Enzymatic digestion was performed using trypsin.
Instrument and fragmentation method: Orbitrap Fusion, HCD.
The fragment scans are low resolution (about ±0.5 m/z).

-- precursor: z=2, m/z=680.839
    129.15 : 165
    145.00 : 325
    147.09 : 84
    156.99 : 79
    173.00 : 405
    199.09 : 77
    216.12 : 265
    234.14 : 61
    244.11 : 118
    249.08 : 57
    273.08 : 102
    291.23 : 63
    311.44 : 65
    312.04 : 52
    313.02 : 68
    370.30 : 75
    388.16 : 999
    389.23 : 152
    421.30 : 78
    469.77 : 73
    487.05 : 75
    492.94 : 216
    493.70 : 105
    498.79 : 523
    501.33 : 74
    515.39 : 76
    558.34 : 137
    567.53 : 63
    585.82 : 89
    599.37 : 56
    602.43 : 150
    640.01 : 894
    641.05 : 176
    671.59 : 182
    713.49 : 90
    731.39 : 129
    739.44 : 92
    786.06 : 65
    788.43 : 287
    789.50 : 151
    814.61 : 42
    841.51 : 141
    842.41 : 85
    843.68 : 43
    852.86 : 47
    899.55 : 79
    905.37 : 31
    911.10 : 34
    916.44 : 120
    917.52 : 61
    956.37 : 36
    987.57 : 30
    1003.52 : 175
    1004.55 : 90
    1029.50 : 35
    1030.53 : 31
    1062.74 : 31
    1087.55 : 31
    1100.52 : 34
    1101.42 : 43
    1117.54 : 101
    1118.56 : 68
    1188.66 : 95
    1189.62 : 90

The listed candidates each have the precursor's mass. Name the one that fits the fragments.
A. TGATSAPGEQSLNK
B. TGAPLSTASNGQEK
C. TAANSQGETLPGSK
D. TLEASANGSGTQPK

Which one? C, TAANSQGETLPGSK.

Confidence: 99%
Marked peaks: 147.09: y1; 234.14: y2; 291.23: y3; 388.16: y4; 501.33: y5; 602.43: y6; 731.39: y7; 788.43: y8; 916.44: y9; 1003.52: y10; 1117.54: y11; 1188.66: y12; 173.00: b2; 244.11: b3; 129.15: y1-H2O; 273.08: y3-H2O; 1100.52: y11-NH3; 585.82: y12-H2O++; 956.37: b10-NH3; 145.00: a2; 216.12: a3 or y2-H2O; 671.59: parent-H2O++; 389.23: y4 M+1; 789.50: y8 M+1; 917.52: y9 M+1; 1004.55: y10 M+1; 1118.56: y11 M+1; 1189.62: y12 M+1